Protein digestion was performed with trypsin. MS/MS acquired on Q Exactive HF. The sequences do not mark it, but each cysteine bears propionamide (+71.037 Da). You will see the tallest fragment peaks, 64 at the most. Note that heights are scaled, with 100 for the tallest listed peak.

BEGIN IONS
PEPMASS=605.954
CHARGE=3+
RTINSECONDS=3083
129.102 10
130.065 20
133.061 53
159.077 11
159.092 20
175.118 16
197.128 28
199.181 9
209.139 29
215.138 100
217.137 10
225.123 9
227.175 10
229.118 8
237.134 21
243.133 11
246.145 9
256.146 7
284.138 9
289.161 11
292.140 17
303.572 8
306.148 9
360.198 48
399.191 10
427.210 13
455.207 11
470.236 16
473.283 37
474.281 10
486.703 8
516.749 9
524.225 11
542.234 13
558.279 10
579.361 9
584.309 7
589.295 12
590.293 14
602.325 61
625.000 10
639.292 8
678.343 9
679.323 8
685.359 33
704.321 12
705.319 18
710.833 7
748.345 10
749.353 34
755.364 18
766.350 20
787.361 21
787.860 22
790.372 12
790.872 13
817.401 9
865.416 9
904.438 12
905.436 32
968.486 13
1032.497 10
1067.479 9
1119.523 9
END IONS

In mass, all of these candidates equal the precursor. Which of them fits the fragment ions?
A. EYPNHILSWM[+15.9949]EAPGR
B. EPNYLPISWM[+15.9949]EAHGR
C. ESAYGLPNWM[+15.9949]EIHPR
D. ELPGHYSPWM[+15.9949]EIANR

D
Matched b and y ions: 1 for A, 1 for B, 1 for C and 12 for D.

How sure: 0.99
Annotated peaks: {"159.092": "immonium W", "175.118": "y1", "215.138": "a2", "225.123": "b2-H2O", "243.133": "b2", "256.146": "internal PW-CO", "284.138": "internal PW", "289.161": "y2", "292.140": "internal PGH", "360.198": "y3", "473.283": "y4", "516.749": "y8²⁺", "542.234": "internal PGHYS", "584.309": "y5-H2O", "602.325": "y5", "679.323": "b6-H2O", "685.359": "y6-CH4SO", "749.353": "y6", "755.364": "y13-CH4SO²⁺", "766.350": "b7-H2O", "787.361": "y13²⁺", "787.860": "y13²⁺ M+1", "968.486": "y8-CH4SO", "1032.497": "y8", "1067.479": "b9", "1119.523": "y9"}